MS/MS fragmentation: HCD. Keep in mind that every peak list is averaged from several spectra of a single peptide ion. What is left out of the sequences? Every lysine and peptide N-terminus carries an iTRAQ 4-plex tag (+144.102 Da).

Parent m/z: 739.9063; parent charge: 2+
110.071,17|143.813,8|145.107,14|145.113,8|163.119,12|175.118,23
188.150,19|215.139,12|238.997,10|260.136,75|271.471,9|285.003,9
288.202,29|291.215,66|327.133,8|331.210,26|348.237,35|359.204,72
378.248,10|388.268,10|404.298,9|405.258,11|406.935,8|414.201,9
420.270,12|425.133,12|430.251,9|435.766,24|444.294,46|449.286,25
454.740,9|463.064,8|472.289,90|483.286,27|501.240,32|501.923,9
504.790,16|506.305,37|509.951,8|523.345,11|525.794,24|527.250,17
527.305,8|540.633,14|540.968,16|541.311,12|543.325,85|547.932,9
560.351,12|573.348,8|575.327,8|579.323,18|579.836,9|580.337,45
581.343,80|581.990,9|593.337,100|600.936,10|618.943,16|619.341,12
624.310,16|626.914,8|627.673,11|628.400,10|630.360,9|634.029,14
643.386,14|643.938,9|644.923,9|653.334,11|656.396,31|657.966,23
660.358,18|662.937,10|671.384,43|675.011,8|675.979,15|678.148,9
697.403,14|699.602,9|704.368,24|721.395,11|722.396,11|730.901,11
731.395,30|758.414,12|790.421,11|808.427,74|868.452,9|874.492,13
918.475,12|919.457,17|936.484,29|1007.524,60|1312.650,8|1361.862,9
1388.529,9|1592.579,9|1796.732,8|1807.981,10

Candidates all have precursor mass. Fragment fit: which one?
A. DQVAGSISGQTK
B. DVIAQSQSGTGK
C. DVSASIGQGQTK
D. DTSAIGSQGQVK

Answer: B (DVIAQSQSGTGK).

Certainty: 0.99
Fragment annotation: y1+ = 291.215, y2+ = 348.237, y3+ = 449.286, y4+ = 506.305, y5+ = 593.337, y6+ = 721.395, y7+ = 808.427, y8+ = 936.484, y9+ = 1007.524, b1+ = 260.136, b2+ = 359.204, b3+ = 472.289, b4+ = 543.325, b5+ = 671.384, b6+ = 758.414, y5-H2O+ = 575.327, y6-NH3+ = 704.368, y7-H2O+ = 790.421, y8-H2O+ = 918.475, y8-NH3+ = 919.457, a2+ = 331.210, a3+ = 444.294, a5+ = 643.386, parent-H2O++ = 730.901, parent-NH3++ = 731.395, cleaved tag = 145.107